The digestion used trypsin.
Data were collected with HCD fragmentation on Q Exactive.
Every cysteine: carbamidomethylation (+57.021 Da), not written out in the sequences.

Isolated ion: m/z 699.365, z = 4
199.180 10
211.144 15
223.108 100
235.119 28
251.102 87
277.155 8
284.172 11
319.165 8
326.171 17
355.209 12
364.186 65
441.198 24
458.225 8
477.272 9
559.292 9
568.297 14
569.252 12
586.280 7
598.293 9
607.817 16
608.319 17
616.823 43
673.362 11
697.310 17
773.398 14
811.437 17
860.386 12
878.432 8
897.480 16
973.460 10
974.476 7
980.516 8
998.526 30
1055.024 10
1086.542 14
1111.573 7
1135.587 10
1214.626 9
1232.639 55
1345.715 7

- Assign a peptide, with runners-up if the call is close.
  SYILPLDDQQYLLPHTSLVQDAHK
Estimated confidence: 99%
Next best: none close

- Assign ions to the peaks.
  {"y2": 284.172, "y3": 355.209, "y5": 598.293, "y8": 897.480, "y9": 998.526, "y10": 1135.587, "y10 2+": 568.297, "y11": 1232.639, "y11 2+": 616.823, "y12": 1345.715, "y12 2+": 673.362, "y14 2+": 811.437, "y20 3+": 773.398, "b2": 251.102, "b3": 364.186, "b4": 477.272, "y9-H2O": 980.516, "y10-H2O 2+": 559.292, "y11-H2O": 1214.626, "y11-H2O 2+": 607.817, "a2": 223.108, "internal LP": 211.144, "internal PH": 235.119, "internal YI": 277.155, "internal PLD": 326.171, "internal PLDD": 441.198, "y11-H2O 2+ M+1": 608.319}